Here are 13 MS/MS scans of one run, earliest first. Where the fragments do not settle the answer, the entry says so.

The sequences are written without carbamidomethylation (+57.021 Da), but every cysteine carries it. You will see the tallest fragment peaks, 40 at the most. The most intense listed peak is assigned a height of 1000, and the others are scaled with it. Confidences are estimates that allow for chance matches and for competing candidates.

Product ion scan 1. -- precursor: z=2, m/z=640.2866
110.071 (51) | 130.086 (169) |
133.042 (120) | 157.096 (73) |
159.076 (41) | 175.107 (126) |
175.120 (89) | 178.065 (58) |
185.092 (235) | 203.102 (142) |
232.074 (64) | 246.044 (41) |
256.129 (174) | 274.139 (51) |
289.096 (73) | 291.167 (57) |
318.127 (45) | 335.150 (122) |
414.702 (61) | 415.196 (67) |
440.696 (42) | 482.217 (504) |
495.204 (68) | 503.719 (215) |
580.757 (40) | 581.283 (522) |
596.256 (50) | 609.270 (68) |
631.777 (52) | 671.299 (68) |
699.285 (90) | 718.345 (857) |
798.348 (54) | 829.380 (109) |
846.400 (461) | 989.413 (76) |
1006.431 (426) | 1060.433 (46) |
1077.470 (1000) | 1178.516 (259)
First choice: TTACQHVFCR (confident)
Calculated mass: 1278.5598 Da | Intensity explained: 89% | Bonds covered: 9 of 9 | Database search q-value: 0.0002
Peak assignments:
110.071 (51) [H immonium] | 130.086 (169) [?] |
133.042 (120) [C(cam) immonium] | 157.096 (73) [?] |
159.076 (41) [?] | 175.107 (126) [a2] |
175.120 (89) [y1] | 178.065 (58) [?] |
185.092 (235) [b2-H2O] | 203.102 (142) [b2] |
232.074 (64) [internal AC] | 246.044 (41) [?] |
256.129 (174) [b3-H2O] | 274.139 (51) [b3] |
289.096 (73) [internal CQ] | 291.167 (57) [?] |
318.127 (45) [y2-NH3] | 335.150 (122) [y2] |
414.702 (61) [?] | 415.196 (67) [y6-NH3++] |
440.696 (42) [?] | 482.217 (504) [y3] |
495.204 (68) [y7-NH3++] | 503.719 (215) [y7++] |
580.757 (40) [y9-H2O++] | 581.283 (522) [y4] |
596.256 (50) [?] | 609.270 (68) [?] |
631.777 (52) [p-NH3++] | 671.299 (68) [?] |
699.285 (90) [b6] | 718.345 (857) [y5] |
798.348 (54) [b7] | 829.380 (109) [y6-NH3] |
846.400 (461) [y6] | 989.413 (76) [y7-NH3] |
1006.431 (426) [y7] | 1060.433 (46) [y8-NH3] |
1077.470 (1000) [y8] | 1178.516 (259) [y9]

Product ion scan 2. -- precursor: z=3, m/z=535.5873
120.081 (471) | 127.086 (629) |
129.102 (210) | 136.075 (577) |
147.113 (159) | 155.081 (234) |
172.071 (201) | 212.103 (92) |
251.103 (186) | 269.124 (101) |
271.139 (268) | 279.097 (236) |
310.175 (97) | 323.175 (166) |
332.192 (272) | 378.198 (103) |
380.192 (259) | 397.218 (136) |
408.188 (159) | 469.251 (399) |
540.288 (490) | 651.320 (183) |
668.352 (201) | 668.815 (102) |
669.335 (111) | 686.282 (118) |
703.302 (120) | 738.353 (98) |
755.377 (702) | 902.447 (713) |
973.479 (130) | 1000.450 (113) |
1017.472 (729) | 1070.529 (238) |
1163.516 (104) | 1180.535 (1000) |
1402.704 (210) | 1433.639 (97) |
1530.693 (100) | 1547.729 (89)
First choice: GPNGVYDFSQAHNAK (confident)
Calculated mass: 1603.7379 Da | Intensity explained: 86% | Bonds covered: 12 of 14 | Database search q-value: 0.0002
Peak assignments:
120.081 (471) [F immonium] | 127.086 (629) [a2] |
129.102 (210) [y1-H2O] | 136.075 (577) [Y immonium] |
147.113 (159) [y1] | 155.081 (234) [b2] |
172.071 (201) [internal NG] | 212.103 (92) [internal PN] |
251.103 (186) [internal YD-CO] | 269.124 (101) [b3] |
271.139 (268) [internal NGV] | 279.097 (236) [internal YD] |
310.175 (97) [?] | 323.175 (166) [?] |
332.192 (272) [y3] | 378.198 (103) [?] |
380.192 (259) [?] | 397.218 (136) [?] |
408.188 (159) [b5-NH3] | 469.251 (399) [y4] |
540.288 (490) [y5] | 651.320 (183) [y6-NH3] |
668.352 (201) [y6] | 668.815 (102) [y12++] |
669.335 (111) [?] | 686.282 (118) [b7-NH3] |
703.302 (120) [b7] | 738.353 (98) [y7-NH3] |
755.377 (702) [y7] | 902.447 (713) [y8] |
973.479 (130) [?] | 1000.450 (113) [y9-NH3] |
1017.472 (729) [y9] | 1070.529 (238) [?] |
1163.516 (104) [y10-NH3] | 1180.535 (1000) [y10] |
1402.704 (210) [?] | 1433.639 (97) [y13-NH3] |
1530.693 (100) [y14-NH3] | 1547.729 (89) [y14]

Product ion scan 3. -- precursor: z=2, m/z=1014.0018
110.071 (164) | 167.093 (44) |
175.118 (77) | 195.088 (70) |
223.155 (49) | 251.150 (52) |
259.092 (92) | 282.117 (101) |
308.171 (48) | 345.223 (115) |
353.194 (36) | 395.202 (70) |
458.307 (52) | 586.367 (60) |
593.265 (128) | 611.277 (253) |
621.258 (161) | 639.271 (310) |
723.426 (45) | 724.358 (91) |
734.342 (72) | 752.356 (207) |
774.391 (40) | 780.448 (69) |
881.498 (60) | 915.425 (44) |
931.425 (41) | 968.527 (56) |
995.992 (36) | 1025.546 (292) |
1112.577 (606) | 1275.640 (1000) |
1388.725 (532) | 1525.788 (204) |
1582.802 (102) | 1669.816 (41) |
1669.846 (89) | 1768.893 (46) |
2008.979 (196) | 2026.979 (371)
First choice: EEVSGHLYSGSTGHQIGLR (confident)
Calculated mass: 2025.9868 Da | Intensity explained: 92% | Bonds covered: 16 of 18 | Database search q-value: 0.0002
Peak assignments:
110.071 (164) [H immonium] | 167.093 (44) [internal GH-CO] |
175.118 (77) [y1] | 195.088 (70) [internal GH] |
223.155 (49) [internal HL-CO] | 251.150 (52) [internal HL] |
259.092 (92) [b2] | 282.117 (101) [internal SGH] |
308.171 (48) [internal GHL] | 345.223 (115) [y3] |
353.194 (36) [?] | 395.202 (70) [internal SGHL] |
458.307 (52) [y4] | 586.367 (60) [y5] |
593.265 (128) [?] | 611.277 (253) [a6] |
621.258 (161) [b6-H2O] | 639.271 (310) [b6] |
723.426 (45) [y6] | 724.358 (91) [a7] |
734.342 (72) [b7-H2O] | 752.356 (207) [b7] |
774.391 (40) [?] | 780.448 (69) [y7] |
881.498 (60) [y8] | 915.425 (44) [b8] |
931.425 (41) [?] | 968.527 (56) [y9] |
995.992 (36) [?] | 1025.546 (292) [y10] |
1112.577 (606) [y11] | 1275.640 (1000) [y12] |
1388.725 (532) [y13] | 1525.788 (204) [y14] |
1582.802 (102) [y15] | 1669.816 (41) [?] |
1669.846 (89) [y16] | 1768.893 (46) [y17] |
2008.979 (196) [?] | 2026.979 (371) [p]

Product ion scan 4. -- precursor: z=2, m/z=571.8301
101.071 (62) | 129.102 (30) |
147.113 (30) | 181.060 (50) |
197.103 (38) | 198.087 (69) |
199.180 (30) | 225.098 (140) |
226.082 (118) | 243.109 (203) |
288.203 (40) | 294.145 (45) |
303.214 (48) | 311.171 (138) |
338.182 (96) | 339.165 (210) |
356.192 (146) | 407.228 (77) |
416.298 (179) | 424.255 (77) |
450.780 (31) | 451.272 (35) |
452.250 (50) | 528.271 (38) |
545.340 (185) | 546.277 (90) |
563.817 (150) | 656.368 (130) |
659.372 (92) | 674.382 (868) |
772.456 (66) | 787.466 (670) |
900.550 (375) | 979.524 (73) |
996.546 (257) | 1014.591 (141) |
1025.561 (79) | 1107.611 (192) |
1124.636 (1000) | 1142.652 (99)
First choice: QNLIEELRK (confident)
Calculated mass: 1141.6455 Da | Intensity explained: 64% | Bonds covered: 8 of 8 | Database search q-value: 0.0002
Peak assignments:
101.071 (62) [a1] | 129.102 (30) [y1-H2O] |
147.113 (30) [y1] | 181.060 (50) [?] |
197.103 (38) [?] | 198.087 (69) [?] |
199.180 (30) [?] | 225.098 (140) [b2-H2O] |
226.082 (118) [b2-NH3] | 243.109 (203) [b2] |
288.203 (40) [?] | 294.145 (45) [?] |
303.214 (48) [y2] | 311.171 (138) [?] |
338.182 (96) [b3-H2O] | 339.165 (210) [b3-NH3] |
356.192 (146) [b3] | 407.228 (77) [?] |
416.298 (179) [y3] | 424.255 (77) [?] |
450.780 (31) [y7++] | 451.272 (35) [?] |
452.250 (50) [b4-NH3] | 528.271 (38) [?] |
545.340 (185) [y4] | 546.277 (90) [?] |
563.817 (150) [?] | 656.368 (130) [y5-H2O] |
659.372 (92) [?] | 674.382 (868) [y5] |
772.456 (66) [?] | 787.466 (670) [y6] |
900.550 (375) [y7] | 979.524 (73) [b8-NH3] |
996.546 (257) [b8] | 1014.591 (141) [y8] |
1025.561 (79) [?] | 1107.611 (192) [?] |
1124.636 (1000) [?] | 1142.652 (99) [p]

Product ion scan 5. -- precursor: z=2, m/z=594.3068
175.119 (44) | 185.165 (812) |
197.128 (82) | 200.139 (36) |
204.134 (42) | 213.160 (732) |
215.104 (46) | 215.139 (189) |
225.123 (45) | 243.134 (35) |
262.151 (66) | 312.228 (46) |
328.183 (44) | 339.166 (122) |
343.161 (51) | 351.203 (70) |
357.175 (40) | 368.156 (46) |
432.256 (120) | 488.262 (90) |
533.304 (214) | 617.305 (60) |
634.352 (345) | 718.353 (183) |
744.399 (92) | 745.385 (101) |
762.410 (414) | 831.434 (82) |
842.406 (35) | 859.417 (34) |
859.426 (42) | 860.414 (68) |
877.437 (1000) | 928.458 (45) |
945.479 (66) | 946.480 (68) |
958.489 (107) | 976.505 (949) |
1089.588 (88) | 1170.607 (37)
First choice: ELNLTEHFGK (confident)
Calculated mass: 1186.5982 Da | Intensity explained: 17% | Bonds covered: 7 of 9 | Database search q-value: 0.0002
Peak assignments:
175.119 (44) [?] | 185.165 (812) [?] |
197.128 (82) [?] | 200.139 (36) [?] |
204.134 (42) [y2] | 213.160 (732) [?] |
215.104 (46) [?] | 215.139 (189) [a2] |
225.123 (45) [b2-H2O] | 243.134 (35) [b2] |
262.151 (66) [?] | 312.228 (46) [?] |
328.183 (44) [?] | 339.166 (122) [b3-H2O] |
343.161 (51) [?] | 351.203 (70) [y3] |
357.175 (40) [b3] | 368.156 (46) [?] |
432.256 (120) [?] | 488.262 (90) [y4] |
533.304 (214) [?] | 617.305 (60) [y5] |
634.352 (345) [?] | 718.353 (183) [y6] |
744.399 (92) [?] | 745.385 (101) [?] |
762.410 (414) [?] | 831.434 (82) [y7] |
842.406 (35) [?] | 859.417 (34) [?] |
859.426 (42) [?] | 860.414 (68) [?] |
877.437 (1000) [?] | 928.458 (45) [y8-NH3] |
945.479 (66) [y8] | 946.480 (68) [y8 isotope] |
958.489 (107) [?] | 976.505 (949) [?] |
1089.588 (88) [?] | 1170.607 (37) [?]

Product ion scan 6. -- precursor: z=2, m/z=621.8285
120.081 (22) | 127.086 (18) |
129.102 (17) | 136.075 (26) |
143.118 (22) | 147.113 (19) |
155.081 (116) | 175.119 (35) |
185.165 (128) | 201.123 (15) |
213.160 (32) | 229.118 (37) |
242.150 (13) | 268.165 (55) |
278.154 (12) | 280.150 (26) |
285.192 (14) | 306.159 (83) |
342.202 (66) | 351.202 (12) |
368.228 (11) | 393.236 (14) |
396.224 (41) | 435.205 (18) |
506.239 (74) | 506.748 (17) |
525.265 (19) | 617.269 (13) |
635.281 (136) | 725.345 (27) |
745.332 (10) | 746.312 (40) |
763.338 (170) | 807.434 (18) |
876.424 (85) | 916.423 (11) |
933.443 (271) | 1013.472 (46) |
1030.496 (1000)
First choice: LVPGLQEAEMR (confident)
Calculated mass: 1241.6438 Da | Intensity explained: 87% | Bonds covered: 9 of 10 | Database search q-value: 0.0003
Peak assignments:
120.081 (22) [?] | 127.086 (18) [internal PG-CO] |
129.102 (17) [?] | 136.075 (26) [?] |
143.118 (22) [?] | 147.113 (19) [?] |
155.081 (116) [internal PG] | 175.119 (35) [y1] |
185.165 (128) [a2] | 201.123 (15) [?] |
213.160 (32) [b2] | 229.118 (37) [?] |
242.150 (13) [internal LQ] | 268.165 (55) [internal PGL] |
278.154 (12) [?] | 280.150 (26) [?] |
285.192 (14) [?] | 306.159 (83) [y2] |
342.202 (66) [?] | 351.202 (12) [?] |
368.228 (11) [?] | 393.236 (14) [?] |
396.224 (41) [internal PGLQ] | 435.205 (18) [y3] |
506.239 (74) [y4] | 506.748 (17) [y9-H2O++] |
525.265 (19) [internal PGLQE] | 617.269 (13) [y5-H2O] |
635.281 (136) [y5] | 725.345 (27) [?] |
745.332 (10) [y6-H2O] | 746.312 (40) [y6-NH3] |
763.338 (170) [y6] | 807.434 (18) [?] |
876.424 (85) [y7] | 916.423 (11) [y8-NH3] |
933.443 (271) [y8] | 1013.472 (46) [y9-NH3] |
1030.496 (1000) [y9]

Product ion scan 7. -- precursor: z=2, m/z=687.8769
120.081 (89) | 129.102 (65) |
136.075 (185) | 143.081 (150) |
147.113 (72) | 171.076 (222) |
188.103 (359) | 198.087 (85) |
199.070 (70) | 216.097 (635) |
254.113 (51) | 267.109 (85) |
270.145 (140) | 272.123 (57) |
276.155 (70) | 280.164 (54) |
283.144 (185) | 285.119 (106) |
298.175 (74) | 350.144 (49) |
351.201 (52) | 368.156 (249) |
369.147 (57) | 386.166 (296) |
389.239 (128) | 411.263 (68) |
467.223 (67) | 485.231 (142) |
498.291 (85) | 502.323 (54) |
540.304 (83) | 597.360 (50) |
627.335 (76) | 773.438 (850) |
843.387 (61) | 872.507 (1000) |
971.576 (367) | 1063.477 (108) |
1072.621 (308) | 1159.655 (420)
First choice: NTSTVVSPSLLEK (confident)
Calculated mass: 1373.7402 Da | Intensity explained: 73% | Bonds covered: 9 of 12 | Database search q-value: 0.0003
Peak assignments:
120.081 (89) [?] | 129.102 (65) [y1-H2O] |
136.075 (185) [?] | 143.081 (150) [?] |
147.113 (72) [y1] | 171.076 (222) [?] |
188.103 (359) [a2] | 198.087 (85) [b2-H2O] |
199.070 (70) [b2-NH3] | 216.097 (635) [b2] |
254.113 (51) [internal SPS-H2O] | 267.109 (85) [?] |
270.145 (140) [?] | 272.123 (57) [internal SPS] |
276.155 (70) [y2] | 280.164 (54) [internal PSL-H2O] |
283.144 (185) [?] | 285.119 (106) [b3-H2O] |
298.175 (74) [internal PSL] | 350.144 (49) [?] |
351.201 (52) [?] | 368.156 (249) [?] |
369.147 (57) [?] | 386.166 (296) [b4-H2O] |
389.239 (128) [y3] | 411.263 (68) [?] |
467.223 (67) [?] | 485.231 (142) [b5-H2O] |
498.291 (85) [?] | 502.323 (54) [y4] |
540.304 (83) [internal PSLLE] | 597.360 (50) [?] |
627.335 (76) [?] | 773.438 (850) [y7] |
843.387 (61) [?] | 872.507 (1000) [y8] |
971.576 (367) [y9] | 1063.477 (108) [?] |
1072.621 (308) [y10] | 1159.655 (420) [y11]

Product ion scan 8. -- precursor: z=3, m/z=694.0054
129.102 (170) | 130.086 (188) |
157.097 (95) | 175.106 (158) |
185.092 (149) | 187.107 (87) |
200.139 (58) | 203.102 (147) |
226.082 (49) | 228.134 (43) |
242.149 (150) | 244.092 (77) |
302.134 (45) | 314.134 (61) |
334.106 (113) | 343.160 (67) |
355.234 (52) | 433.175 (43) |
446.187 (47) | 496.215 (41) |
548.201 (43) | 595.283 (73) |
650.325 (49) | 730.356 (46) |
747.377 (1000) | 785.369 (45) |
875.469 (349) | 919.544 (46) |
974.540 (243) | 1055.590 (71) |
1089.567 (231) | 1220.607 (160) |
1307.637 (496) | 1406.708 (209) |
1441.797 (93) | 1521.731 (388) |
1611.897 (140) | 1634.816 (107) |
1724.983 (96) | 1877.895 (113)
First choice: TTENIDVSMDVKPSWTTR (confident)
Calculated mass: 2078.9943 Da | Intensity explained: 78% | Bonds covered: 11 of 17 | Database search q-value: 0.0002
Peak assignments:
129.102 (170) [?] | 130.086 (188) [?] |
157.097 (95) [?] | 175.106 (158) [a2] |
185.092 (149) [b2-H2O] | 187.107 (87) [internal VS] |
200.139 (58) [internal NI-CO] | 203.102 (147) [b2] |
226.082 (49) [internal EN-H2O] | 228.134 (43) [internal NI] |
242.149 (150) [?] | 244.092 (77) [internal EN] |
302.134 (45) [internal DVS] | 314.134 (61) [b3-H2O] |
334.106 (113) [internal SMD] | 343.160 (67) [internal NID] |
355.234 (52) [?] | 433.175 (43) [internal DVSM] |
446.187 (47) [b4] | 496.215 (41) [?] |
548.201 (43) [?] | 595.283 (73) [?] |
650.325 (49) [y5] | 730.356 (46) [y6-NH3] |
747.377 (1000) [y6] | 785.369 (45) [?] |
875.469 (349) [y7] | 919.544 (46) [?] |
974.540 (243) [y8] | 1055.590 (71) [?] |
1089.567 (231) [y9] | 1220.607 (160) [y10] |
1307.637 (496) [y11] | 1406.708 (209) [y12] |
1441.797 (93) [?] | 1521.731 (388) [y13] |
1611.897 (140) [?] | 1634.816 (107) [y14] |
1724.983 (96) [?] | 1877.895 (113) [y16]

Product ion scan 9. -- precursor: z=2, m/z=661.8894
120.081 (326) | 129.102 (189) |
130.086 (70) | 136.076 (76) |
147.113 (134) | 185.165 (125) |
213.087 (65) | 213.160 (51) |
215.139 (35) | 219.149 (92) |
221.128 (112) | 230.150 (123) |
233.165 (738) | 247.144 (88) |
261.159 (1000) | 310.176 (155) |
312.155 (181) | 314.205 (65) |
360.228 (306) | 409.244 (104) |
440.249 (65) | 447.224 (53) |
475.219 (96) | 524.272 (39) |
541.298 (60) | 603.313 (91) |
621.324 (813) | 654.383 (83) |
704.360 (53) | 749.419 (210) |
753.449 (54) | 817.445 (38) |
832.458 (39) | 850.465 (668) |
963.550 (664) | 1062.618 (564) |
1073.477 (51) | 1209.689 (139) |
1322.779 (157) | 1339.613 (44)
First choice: no confident match

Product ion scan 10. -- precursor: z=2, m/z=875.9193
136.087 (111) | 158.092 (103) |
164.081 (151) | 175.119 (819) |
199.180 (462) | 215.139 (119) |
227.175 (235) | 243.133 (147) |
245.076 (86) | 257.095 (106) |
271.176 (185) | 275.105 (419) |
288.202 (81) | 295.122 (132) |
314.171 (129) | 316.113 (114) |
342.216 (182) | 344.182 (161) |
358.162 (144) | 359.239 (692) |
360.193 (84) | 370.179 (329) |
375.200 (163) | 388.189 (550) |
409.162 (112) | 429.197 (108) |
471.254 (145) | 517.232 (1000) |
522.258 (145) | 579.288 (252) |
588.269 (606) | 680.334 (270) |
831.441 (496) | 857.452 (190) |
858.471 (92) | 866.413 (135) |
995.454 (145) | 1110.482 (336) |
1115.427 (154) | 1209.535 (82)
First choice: ILEDAVDEWTGFNNK (confident)
Calculated mass: 1749.8210 Da | Intensity explained: 24% | Bonds covered: 7 of 14 | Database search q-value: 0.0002
Peak assignments:
136.087 (111) [?] | 158.092 (103) [?] |
164.081 (151) [?] | 175.119 (819) [?] |
199.180 (462) [a2] | 215.139 (119) [?] |
227.175 (235) [b2] | 243.133 (147) [?] |
245.076 (86) [?] | 257.095 (106) [?] |
271.176 (185) [?] | 275.105 (419) [?] |
288.202 (81) [?] | 295.122 (132) [?] |
314.171 (129) [?] | 316.113 (114) [internal EDA] |
342.216 (182) [?] | 344.182 (161) [?] |
358.162 (144) [internal LED] | 359.239 (692) [?] |
360.193 (84) [?] | 370.179 (329) [?] |
375.200 (163) [y3] | 388.189 (550) [?] |
409.162 (112) [?] | 429.197 (108) [internal LEDA] |
471.254 (145) [?] | 517.232 (1000) [?] |
522.258 (145) [?] | 579.288 (252) [y5] |
588.269 (606) [?] | 680.334 (270) [y6] |
831.441 (496) [?] | 857.452 (190) [?] |
858.471 (92) [?] | 866.413 (135) [y7] |
995.454 (145) [y8] | 1110.482 (336) [y9] |
1115.427 (154) [?] | 1209.535 (82) [?]

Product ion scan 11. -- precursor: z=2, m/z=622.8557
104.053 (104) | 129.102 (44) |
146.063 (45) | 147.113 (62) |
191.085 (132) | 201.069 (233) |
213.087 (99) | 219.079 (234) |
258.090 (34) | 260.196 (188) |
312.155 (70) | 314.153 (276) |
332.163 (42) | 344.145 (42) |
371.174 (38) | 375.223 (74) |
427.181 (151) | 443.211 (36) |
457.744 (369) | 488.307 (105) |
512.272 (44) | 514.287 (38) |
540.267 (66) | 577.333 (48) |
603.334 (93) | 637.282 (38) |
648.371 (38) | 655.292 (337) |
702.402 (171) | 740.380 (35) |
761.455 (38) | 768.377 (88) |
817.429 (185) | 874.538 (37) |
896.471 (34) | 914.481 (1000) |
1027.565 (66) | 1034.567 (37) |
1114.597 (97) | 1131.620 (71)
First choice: IPCLLAPSVFK (fairly confident)
Calculated mass: 1243.6999 Da | Intensity explained: 10% | Bonds covered: 7 of 10 | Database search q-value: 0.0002
Peak assignments:
104.053 (104) [?] | 129.102 (44) [y1-H2O] |
146.063 (45) [?] | 147.113 (62) [y1] |
191.085 (132) [?] | 201.069 (233) [?] |
213.087 (99) [?] | 219.079 (234) [?] |
258.090 (34) [?] | 260.196 (188) [?] |
312.155 (70) [?] | 314.153 (276) [?] |
332.163 (42) [?] | 344.145 (42) [?] |
371.174 (38) [b3] | 375.223 (74) [?] |
427.181 (151) [?] | 443.211 (36) [?] |
457.744 (369) [?] | 488.307 (105) [?] |
512.272 (44) [?] | 514.287 (38) [?] |
540.267 (66) [?] | 577.333 (48) [y5] |
603.334 (93) [?] | 637.282 (38) [?] |
648.371 (38) [y6] | 655.292 (337) [?] |
702.402 (171) [?] | 740.380 (35) [?] |
761.455 (38) [y7] | 768.377 (88) [?] |
817.429 (185) [?] | 874.538 (37) [y8] |
896.471 (34) [?] | 914.481 (1000) [?] |
1027.565 (66) [?] | 1034.567 (37) [y9] |
1114.597 (97) [y10-NH3] | 1131.620 (71) [y10]

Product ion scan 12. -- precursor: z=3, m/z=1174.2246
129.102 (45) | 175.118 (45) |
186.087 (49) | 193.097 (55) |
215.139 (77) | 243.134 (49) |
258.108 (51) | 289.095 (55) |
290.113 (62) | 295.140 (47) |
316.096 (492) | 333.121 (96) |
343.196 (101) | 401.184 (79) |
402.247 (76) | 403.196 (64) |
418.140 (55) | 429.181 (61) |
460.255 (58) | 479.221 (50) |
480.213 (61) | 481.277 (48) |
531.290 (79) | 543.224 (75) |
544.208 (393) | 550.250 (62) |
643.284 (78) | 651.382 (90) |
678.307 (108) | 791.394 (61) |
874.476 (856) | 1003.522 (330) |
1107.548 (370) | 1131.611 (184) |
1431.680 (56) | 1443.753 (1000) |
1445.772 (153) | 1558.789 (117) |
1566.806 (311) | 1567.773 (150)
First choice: QGM[Oxidation]LDVAEELCQESGLSVDPSQKEPFVELNR (fairly confident)
Calculated mass: 3519.6498 Da | Intensity explained: 66% | Bonds covered: 10 of 30 | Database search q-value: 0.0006
Peak assignments:
129.102 (45) [?] | 175.118 (45) [y1] |
186.087 (49) [b2] | 193.097 (55) [?] |
215.139 (77) [internal EL-CO] | 243.134 (49) [internal EL] |
258.108 (51) [internal QE] | 289.095 (55) [internal CQ] |
290.113 (62) [?] | 295.140 (47) [?] |
316.096 (492) [b3-NH3] | 333.121 (96) [b3] |
343.196 (101) [?] | 401.184 (79) [?] |
402.247 (76) [y3] | 403.196 (64) [?] |
418.140 (55) [internal CQE] | 429.181 (61) [b4-NH3] |
460.255 (58) [?] | 479.221 (50) [?] |
480.213 (61) [?] | 481.277 (48) [?] |
531.290 (79) [y4] | 543.224 (75) [b5-H2O] |
544.208 (393) [b5-NH3] | 550.250 (62) [?] |
643.284 (78) [?] | 651.382 (90) [?] |
678.307 (108) [?] | 791.394 (61) [?] |
874.476 (856) [y7] | 1003.522 (330) [y8] |
1107.548 (370) [?] | 1131.611 (184) [y9] |
1431.680 (56) [?] | 1443.753 (1000) [y12] |
1445.772 (153) [?] | 1558.789 (117) [y13] |
1566.806 (311) [?] | 1567.773 (150) [?]

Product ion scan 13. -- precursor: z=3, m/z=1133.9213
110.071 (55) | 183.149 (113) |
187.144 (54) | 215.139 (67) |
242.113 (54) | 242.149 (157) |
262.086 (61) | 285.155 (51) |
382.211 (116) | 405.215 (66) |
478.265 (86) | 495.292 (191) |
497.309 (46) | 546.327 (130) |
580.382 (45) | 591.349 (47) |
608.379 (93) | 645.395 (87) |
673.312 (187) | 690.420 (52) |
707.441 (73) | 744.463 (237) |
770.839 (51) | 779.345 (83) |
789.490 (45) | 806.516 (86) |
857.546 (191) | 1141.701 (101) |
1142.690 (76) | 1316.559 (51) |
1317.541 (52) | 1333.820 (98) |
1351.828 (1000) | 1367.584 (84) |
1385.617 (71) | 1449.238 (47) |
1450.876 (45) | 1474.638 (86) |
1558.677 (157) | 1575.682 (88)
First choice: LQYMHPLCEGSSATLTCVPLGNLIVVNATLK (fairly confident)
Calculated mass: 3398.7400 Da | Intensity explained: 79% | Bonds covered: 13 of 30 | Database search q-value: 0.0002
Peak assignments:
110.071 (55) [H immonium] | 183.149 (113) [?] |
187.144 (54) [internal TL-CO] | 215.139 (67) [internal TL] |
242.113 (54) [?] | 242.149 (157) [b2] |
262.086 (61) [internal TC] | 285.155 (51) [internal LGN] |
382.211 (116) [internal PLGN] | 405.215 (66) [b3] |
478.265 (86) [?] | 495.292 (191) [internal PLGNL] |
497.309 (46) [?] | 546.327 (130) [y5] |
580.382 (45) [?] | 591.349 (47) [?] |
608.379 (93) [internal PLGNLI] | 645.395 (87) [y6] |
673.312 (187) [b5] | 690.420 (52) [?] |
707.441 (73) [?] | 744.463 (237) [y7] |
770.839 (51) [?] | 779.345 (83) [b14-H2O++] |
789.490 (45) [?] | 806.516 (86) [?] |
857.546 (191) [y8] | 1141.701 (101) [y11] |
1142.690 (76) [?] | 1316.559 (51) [b11] |
1317.541 (52) [?] | 1333.820 (98) [y13-H2O] |
1351.828 (1000) [y13] | 1367.584 (84) [?] |
1385.617 (71) [b12-H2O] | 1449.238 (47) [?] |
1450.876 (45) [y14] | 1474.638 (86) [b13] |
1558.677 (157) [b14-NH3] | 1575.682 (88) [b14]

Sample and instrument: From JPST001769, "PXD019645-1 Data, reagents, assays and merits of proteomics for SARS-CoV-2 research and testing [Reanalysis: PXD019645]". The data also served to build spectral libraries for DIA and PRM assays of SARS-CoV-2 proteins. Proteins were subjected to digestion with trypsin. Instrument used: Orbitrap Fusion Lumos.